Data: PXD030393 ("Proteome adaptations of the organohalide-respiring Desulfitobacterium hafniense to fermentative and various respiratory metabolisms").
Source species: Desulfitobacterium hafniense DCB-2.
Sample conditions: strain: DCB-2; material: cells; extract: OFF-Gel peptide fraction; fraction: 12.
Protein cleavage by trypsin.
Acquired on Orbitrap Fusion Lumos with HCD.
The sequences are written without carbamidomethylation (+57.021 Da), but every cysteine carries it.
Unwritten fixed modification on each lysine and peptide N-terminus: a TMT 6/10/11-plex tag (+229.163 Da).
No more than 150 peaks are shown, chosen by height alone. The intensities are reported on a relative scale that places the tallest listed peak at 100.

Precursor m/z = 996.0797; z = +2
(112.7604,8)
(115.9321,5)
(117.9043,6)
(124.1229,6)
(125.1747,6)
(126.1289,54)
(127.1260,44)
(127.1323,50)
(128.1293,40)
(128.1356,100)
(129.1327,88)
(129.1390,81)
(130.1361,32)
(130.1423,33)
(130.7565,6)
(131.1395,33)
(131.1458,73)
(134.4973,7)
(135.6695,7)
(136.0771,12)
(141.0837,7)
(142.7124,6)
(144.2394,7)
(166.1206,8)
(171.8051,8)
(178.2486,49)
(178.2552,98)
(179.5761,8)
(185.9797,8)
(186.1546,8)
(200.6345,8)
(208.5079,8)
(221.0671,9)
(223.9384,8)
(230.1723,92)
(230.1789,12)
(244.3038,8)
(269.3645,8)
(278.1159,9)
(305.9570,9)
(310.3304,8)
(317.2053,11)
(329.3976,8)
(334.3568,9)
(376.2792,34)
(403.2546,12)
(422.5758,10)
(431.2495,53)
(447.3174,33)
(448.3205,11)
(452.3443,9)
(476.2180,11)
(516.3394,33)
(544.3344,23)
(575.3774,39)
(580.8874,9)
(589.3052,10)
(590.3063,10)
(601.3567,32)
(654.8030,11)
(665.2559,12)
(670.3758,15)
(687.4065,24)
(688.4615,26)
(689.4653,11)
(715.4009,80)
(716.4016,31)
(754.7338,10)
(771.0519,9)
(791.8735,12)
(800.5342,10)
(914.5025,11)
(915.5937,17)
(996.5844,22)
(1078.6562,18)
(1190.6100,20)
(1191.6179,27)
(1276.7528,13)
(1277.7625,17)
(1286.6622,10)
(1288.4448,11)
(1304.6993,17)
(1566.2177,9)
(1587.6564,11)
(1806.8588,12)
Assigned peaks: 376.2792 [y1] | 447.3174 [y2] | 575.3774 [y3] | 688.4615 [y4] | 915.5937 [y6] | 1078.6562 [y7] | 1276.7528 [y9] | 317.2053 [b1] | 431.2495 [b2] | 544.3344 [b3] | 601.3567 [b4] | 715.4009 [b5] | 1190.6100 [b9] | 1286.6622 [b10-NH3] | 403.2546 [a2] | 516.3394 [a3] | 687.4065 [a5] | 476.2180 [internal-NPTY] | 589.3052 [internal-PTYNL] | 136.0771 [immonium Y] | 230.1723 [whole tag] | 126.1289 [tag reporter] | 127.1260 [tag reporter] | 127.1323 [tag reporter] | 128.1293 [tag reporter] | 128.1356 [tag reporter] | 129.1327 [tag reporter] | 129.1390 [tag reporter] | 130.1361 [tag reporter] | 130.1423 [tag reporter] | 131.1395 [tag reporter] | 131.1458 [tag reporter] | 448.3205 [y2 isotope] | 689.4653 [y4 isotope] | 716.4016 [b5 isotope] | 1191.6179 [b9 isotope] | 1277.7625 [y9 isotope]
Rank 1: SNLGNPTYNLLQAK 0.99
Modified residues: only the fixed ones; Matched intensity: 70%; Organism: Desulfitobacterium hafniense; Order not shown by the fragments: P6-T7